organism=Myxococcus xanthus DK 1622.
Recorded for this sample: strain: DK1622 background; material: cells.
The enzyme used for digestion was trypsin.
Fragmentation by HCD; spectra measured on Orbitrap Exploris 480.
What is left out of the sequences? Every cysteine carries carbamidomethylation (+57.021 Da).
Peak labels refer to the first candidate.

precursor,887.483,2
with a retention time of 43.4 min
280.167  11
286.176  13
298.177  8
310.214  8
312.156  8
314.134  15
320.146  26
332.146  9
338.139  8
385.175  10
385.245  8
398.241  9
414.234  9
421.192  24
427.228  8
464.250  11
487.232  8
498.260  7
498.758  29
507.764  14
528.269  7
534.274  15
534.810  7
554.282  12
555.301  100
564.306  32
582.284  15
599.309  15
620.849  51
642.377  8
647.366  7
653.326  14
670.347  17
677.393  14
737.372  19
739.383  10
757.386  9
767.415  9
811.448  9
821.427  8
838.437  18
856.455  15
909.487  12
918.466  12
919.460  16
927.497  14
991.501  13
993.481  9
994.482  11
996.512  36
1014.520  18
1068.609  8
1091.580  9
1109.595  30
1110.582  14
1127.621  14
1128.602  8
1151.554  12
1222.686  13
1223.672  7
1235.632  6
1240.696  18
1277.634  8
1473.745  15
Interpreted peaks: y3 +TEA at 320.146, y4 +T at 421.192, y5 +L at 534.274, y6 +L at 647.366, b3 +TAL at 286.176, b4 +Q at 414.234, b5 +N at 528.269, b6 +A at 599.309, b7 +A at 670.347, b8 +S at 757.386, b9 +V at 856.455, b10 +A at 927.497, b11 +S at 1014.520, b12 +L at 1127.621, b13 +L at 1240.696, b6-NH3 at 582.284, b7-NH3 at 653.326, b8-H2O at 739.383, b9-H2O at 838.437, b10-H2O at 909.487, b11-H2O at 996.512, b12-H2O at 1109.595, b12-NH3 at 1110.582, b13-H2O at 1222.686, b13-NH3 at 1223.672, int. TTE-H2O at 314.134, int. TTE at 332.146, int. ASLL at 385.245, int. ALQN at 427.228
Suggested sequence: TALQNAASVASLLLTTEA - 99%
Modified residues: none
Molecular formula: C76H132N20O28
Share of listed intensity explained: 45%
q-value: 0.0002
From protein: Chaperonin GroEL 1 (groEL1, Q1D3Y5)
Position in protein: 501-518
Observed mass: 1772.951 Da
Specificity: one end was not made by the enzyme